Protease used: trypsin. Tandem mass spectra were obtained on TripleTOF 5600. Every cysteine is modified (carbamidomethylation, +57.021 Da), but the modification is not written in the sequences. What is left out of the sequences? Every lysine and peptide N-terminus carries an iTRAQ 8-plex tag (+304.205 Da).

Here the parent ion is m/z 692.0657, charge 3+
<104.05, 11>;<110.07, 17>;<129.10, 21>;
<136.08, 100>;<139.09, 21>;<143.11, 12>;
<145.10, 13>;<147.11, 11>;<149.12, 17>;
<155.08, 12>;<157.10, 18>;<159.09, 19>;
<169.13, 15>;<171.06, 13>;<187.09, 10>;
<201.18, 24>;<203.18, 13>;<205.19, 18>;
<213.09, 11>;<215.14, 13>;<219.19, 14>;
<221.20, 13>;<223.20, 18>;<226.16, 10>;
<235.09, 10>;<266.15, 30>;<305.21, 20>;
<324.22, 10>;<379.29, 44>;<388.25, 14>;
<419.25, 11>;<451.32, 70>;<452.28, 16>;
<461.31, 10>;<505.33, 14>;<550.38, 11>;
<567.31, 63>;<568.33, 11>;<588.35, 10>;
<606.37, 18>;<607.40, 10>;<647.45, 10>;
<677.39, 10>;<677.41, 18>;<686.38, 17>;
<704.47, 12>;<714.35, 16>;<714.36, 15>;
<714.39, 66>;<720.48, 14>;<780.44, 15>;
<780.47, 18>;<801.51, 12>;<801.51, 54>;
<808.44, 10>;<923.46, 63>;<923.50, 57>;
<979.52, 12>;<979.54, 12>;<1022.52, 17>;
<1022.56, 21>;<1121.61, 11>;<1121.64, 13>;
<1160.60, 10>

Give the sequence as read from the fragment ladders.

From precursor m/z 692.0657 and charge 3+, the neutral mass comes to 2073.175 Da.

y series | from C-terminus | start H2O + H+ (19.018):
y1 451.32: +432.30 = K(+304.21)
y2 550.38: +99.06 = V
y3 647.45: +97.07 = P
y4 704.47: +57.02 = G
y5 801.51: +97.04 = P
Subtracting the last y ion from MH+: 1272.67 = a gap, not read here

b series read N-terminus first; origin at a proton (1.007):
b1 452.28: +451.27 = F with the terminal +304.21
b2 567.31: +115.03 = D
b3 714.39: +147.08 = F
b 1160.60: +446.21 = a gap, not read here

Joining the ladders at b 1160.60 and y 801.51: 113.08 = L/I

Partial sequence: FDF[446.21]LPGPVK. Any L could be I.

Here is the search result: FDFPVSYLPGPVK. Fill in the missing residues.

Gap 446.21 -> PVSY (446.217)
Peptide mass: 2073.176 Da (calculated).

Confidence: 0.99
Fragment ions:
immonium Y 136.08
y1 451.32
b3 714.39
b2 567.31
y5 801.51
tag ion 305.21
prec-NH3(3+) 686.38
b1 452.28
b6-H2O 979.52
y4 704.47
y2 550.38
y3 647.45
y3(2+) 324.22
b7 1160.60